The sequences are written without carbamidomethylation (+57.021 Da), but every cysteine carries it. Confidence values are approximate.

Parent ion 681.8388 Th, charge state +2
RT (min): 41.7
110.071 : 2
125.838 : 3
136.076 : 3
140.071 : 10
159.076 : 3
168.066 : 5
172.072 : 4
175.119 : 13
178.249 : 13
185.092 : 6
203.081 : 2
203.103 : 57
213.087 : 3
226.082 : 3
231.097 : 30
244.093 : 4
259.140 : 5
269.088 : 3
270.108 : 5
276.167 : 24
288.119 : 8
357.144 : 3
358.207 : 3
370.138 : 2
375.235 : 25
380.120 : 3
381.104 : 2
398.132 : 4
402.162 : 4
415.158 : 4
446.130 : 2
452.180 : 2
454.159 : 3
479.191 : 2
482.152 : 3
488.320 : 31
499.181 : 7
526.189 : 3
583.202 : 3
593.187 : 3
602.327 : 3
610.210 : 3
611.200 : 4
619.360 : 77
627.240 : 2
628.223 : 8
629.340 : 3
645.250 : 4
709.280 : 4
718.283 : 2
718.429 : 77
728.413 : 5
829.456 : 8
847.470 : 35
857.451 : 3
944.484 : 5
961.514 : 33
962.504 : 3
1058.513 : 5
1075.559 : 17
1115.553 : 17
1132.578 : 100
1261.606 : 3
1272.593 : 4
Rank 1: TEGNNEVMLVTR
Estimated confidence: 0.99
Next best: none in contention
PTMs: none; Monoisotopic mass: 1361.6609 Da; Share of listed intensity explained: 83%; Observed mass: 1361.663 Da
Identified fragments: 175.119 (y1), 276.167 (y2), 375.235 (y3), 488.320 (y4), 619.360 (y5), 718.429 (y6), 847.470 (y7), 961.514 (y8), 1075.559 (y9), 1132.578 (y10), 231.097 (b2), 288.119 (b3), 402.162 (b4), 645.250 (b6), 259.140 (y2-NH3), 358.207 (y3-NH3), 829.456 (y7-H2O), 944.484 (y8-NH3), 1115.553 (y10-NH3), 213.087 (b2-H2O), 270.108 (b3-H2O), 499.181 (b5-NH3), 627.240 (b6-H2O), 628.223 (b6-NH3), 203.103 (a2), 172.072 (internal-GN), 226.082 (internal-NE-H2O), 244.093 (internal-NE), 415.158 (internal-EGNN)

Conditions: The analysed material came from Moorella thermoacetica ATCC 39073. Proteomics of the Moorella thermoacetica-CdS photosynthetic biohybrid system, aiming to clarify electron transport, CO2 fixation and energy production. Proteins extracted with 1% SDS and 8 M urea, sonicated, trypsin digested, C18 spin column cleanup; EASY-nano-LC 1200 coupled to Orbitrap Fusion Lumos, DDA, label-free. Protein cleavage by trypsin. Recorded with HCD fragmentation (instrument: Orbitrap Fusion Lumos).